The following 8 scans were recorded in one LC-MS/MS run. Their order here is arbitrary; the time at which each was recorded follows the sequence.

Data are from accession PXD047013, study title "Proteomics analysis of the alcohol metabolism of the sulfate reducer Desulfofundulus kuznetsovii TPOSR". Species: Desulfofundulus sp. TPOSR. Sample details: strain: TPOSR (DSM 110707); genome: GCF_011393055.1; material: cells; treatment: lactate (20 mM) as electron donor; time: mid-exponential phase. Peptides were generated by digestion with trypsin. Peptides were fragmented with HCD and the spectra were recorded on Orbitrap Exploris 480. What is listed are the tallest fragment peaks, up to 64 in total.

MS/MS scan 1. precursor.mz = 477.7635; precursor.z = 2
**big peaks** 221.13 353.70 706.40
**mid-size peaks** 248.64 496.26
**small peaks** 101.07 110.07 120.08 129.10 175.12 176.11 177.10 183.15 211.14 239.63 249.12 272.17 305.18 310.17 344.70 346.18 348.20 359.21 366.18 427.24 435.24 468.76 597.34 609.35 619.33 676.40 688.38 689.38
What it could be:
1. TFPLHSPR (confidence 99%)
Marked peaks:
706.40 → y6
353.70 → y6 2+
221.13 → a2
496.26 → y4
248.64 → y4 2+
183.15 → PL-CO internal
609.35 → y5
359.21 → y3
249.12 → b2
344.70 → y6-H2O 2+
305.18 → y5 2+
427.24 → y7 2+
120.08 → immonium F
211.14 → PL internal
110.07 → immonium H
348.20 → PLH internal
689.38 → y6-NH3
272.17 → y2
346.18 → b3
435.24 → PLHS internal
175.12 → y1
688.38 → y6-H2O
468.76 → precursor-H2O 2+
239.63 → y4-H2O 2+
RT (min): 14.9

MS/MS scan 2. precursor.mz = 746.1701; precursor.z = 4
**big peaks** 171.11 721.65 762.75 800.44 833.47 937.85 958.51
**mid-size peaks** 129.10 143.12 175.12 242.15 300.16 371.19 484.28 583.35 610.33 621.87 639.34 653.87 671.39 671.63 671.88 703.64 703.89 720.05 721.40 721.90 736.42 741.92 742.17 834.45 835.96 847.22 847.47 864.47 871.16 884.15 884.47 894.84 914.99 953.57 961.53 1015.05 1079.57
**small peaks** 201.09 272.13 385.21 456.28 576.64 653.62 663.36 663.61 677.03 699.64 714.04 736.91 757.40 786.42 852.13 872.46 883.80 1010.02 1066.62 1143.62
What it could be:
1. VAEALVLKEISTGAQNDLERATEIVRR (confidence 99%)
Marked peaks:
800.44 → y13 2+
833.47 → y22 3+
937.85 → y25 3+
171.11 → b2
762.75 → y20 3+
721.65 → y26 4+ M+1
958.51 → y17 2+
961.53 → y26 3+
143.12 → a2
894.84 → y24 3+
703.89 → y25 4+ M+1
871.16 → y23 3+
703.64 → y25 4+
721.90 → y26 4+ M+2
484.28 → b5
864.47 → y15 2+
300.16 → b3
720.05 → y19 3+
721.40 → y26 4+
371.19 → b4
175.12 → y1
914.99 → y16 2+
671.63 → y24 4+ M+1
742.17 → precursor-NH3 4+ M+1
1079.57 → y19 2+
671.88 → y24 4+ M+2
583.35 → b6
671.39 → y24 4+
639.34 → y17 3+
741.92 → precursor-NH3 4+
1015.05 → y18 2+
953.57 → b9
621.87 → y10 2+
610.33 → y16 3+
835.96 → y14 2+
201.09 → AE internal
456.28 → a5
272.13 → AEA internal
576.64 → y15 3+
677.03 → y18 3+
1143.62 → y20 2+
RT (min): 42.0

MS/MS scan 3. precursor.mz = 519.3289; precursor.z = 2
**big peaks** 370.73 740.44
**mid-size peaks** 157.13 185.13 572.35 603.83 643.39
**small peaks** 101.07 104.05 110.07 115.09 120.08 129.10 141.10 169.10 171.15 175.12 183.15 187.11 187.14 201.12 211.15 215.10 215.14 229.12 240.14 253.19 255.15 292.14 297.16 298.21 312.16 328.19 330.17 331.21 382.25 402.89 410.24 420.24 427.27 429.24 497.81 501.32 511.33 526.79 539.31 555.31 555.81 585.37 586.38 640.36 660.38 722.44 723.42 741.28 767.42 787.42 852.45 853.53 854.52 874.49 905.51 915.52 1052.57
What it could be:
1. AIIPAAGLGVR (confidence 99%)
Marked peaks:
740.44 → y8
370.73 → y8 2+
185.13 → b2
157.13 → a2
572.35 → y6
643.39 → y7
853.53 → y9
169.10 → PA internal
501.32 → y5
141.10 → PA-CO internal
175.12 → y1
427.27 → y9 2+
298.21 → b3
240.14 → PAA internal
723.42 → y8-NH3
331.21 → y3
211.15 → IP internal
297.16 → PAAG internal
183.15 → IP-CO internal
410.24 → PAAGL internal
Likely co-fragmented peptide: VDITLDVLPGHKFTGHVAR (4+), giving b2 215.10, b3 328.19, y5 539.31, y6 640.36, y7 787.42, y8 915.52
RT (min): 26.4

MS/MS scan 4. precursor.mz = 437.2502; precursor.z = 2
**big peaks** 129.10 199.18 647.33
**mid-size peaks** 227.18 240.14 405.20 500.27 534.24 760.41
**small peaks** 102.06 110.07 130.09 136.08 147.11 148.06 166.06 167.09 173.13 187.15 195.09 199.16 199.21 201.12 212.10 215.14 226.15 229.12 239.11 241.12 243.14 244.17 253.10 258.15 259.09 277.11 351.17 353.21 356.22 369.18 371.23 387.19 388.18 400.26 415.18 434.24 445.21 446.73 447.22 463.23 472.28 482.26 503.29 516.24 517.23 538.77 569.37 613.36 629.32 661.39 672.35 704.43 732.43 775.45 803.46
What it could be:
1. IILEKEE (confidence 95%)
Marked peaks:
199.18 → a2
647.33 → y5
405.20 → y3
500.27 → LEKE internal
227.18 → b2
534.24 → y4
240.14 → EK-H2O internal
760.41 → y6
371.23 → LEK internal
258.15 → EK internal
516.24 → y4-H2O
387.19 → y3-H2O
243.14 → LE internal
629.32 → y5-H2O
215.14 → LE-CO internal
259.09 → y2-H2O
388.18 → y3-NH3
277.11 → y2
102.06 → immonium E
148.06 → y1
356.22 → ILE internal
RT (min): 15.3

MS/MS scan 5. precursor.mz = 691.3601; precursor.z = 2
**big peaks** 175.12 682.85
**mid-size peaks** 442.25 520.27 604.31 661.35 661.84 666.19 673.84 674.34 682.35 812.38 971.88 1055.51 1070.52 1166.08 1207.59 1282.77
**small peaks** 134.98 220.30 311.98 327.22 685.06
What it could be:
1. GLRDKYEAHHR (confidence 99%)
Marked peaks:
682.85 → precursor-NH3 2+
175.12 → y1
1207.59 → b10
520.27 → y4
442.25 → b4
812.38 → y6
604.31 → b10 2+
682.35 → precursor-H2O 2+
1055.51 → y8
1070.52 → b9
327.22 → b3
RT (min): 7.5

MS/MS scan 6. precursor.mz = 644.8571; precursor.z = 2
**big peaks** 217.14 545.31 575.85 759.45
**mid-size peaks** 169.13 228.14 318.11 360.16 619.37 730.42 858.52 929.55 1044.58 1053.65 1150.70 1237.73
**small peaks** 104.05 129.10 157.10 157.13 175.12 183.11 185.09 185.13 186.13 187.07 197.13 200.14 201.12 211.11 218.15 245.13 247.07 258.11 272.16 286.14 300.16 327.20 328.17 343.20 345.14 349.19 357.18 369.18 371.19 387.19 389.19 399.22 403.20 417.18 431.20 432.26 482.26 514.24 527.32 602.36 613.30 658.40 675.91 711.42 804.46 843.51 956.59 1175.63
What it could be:
1. IMDAVTIPVMAK (confidence 99%)
Marked peaks:
545.31 → y5
217.14 → a2
759.45 → y7
1044.58 → y10
169.13 → PV-CO internal
360.16 → b3
858.52 → y8
929.55 → y9
318.11 → MDA internal
658.40 → y6
245.13 → b2
431.20 → b4
349.19 → y3
286.14 → DAV internal
1175.63 → y11
247.07 → MD internal
187.07 → DA internal
417.18 → MDAV internal
328.17 → PVM internal
387.19 → DAVT internal
104.05 → immonium M
613.30 → b6-H2O
129.10 → y1-H2O
197.13 → PV internal
403.20 → a4
200.14 → y2-H2O
201.12 → y2-NH3
272.16 → AVT internal
Likely co-fragmented peptide: LNVGEAISPPLIQAVKER (3+), giving y1 175.12, b2 228.14, b3 327.20, y3 432.26, y5 602.36, y6 730.42, y7 843.51, y8 956.59, y9 1053.65, y10 1150.70, y11 1237.73
RT (min): 31.2

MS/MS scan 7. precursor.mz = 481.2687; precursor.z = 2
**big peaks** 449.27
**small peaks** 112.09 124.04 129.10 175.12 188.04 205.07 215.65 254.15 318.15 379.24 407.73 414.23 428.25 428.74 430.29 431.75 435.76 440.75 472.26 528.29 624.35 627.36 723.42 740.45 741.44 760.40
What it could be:
1. GM[Oxidation]LVDRVR (confidence 98%)
Marked peaks:
449.27 → precursor-CH4SO 2+
627.36 → y5-NH3
528.29 → y4-NH3
175.12 → y1
740.45 → y6-NH3
472.26 → precursor-H2O 2+
379.24 → y6 2+
205.07 → b2
430.29 → y3
254.15 → b3-CH4SO
723.42 → b7-CH4SO
318.15 → b3
112.09 → immonium R-NH3
RT (min): 11.4

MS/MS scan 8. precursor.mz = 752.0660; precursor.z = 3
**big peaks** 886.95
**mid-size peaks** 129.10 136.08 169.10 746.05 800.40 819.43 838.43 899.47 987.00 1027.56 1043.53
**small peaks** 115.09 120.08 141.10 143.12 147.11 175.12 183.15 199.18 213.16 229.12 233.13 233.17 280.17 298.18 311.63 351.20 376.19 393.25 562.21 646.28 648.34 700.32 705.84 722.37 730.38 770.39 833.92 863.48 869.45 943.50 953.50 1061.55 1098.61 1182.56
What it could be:
1. APISLPYADDLAKVVFSEYR (confidence 99%)
Marked peaks:
886.95 → y15 2+
800.40 → y6
136.08 → immonium Y
169.10 → b2
987.00 → y17 2+
1043.53 → y18 2+
899.47 → y7
1027.56 → y8
746.05 → precursor-H2O 3+
838.43 → y14 2+
1098.61 → y9
141.10 → a2
351.20 → b4-H2O
943.50 → y16 2+
298.18 → PIS internal
175.12 → y1
120.08 → immonium F
229.12 → DL internal
280.17 → PIS-H2O internal
RT (min): 49.3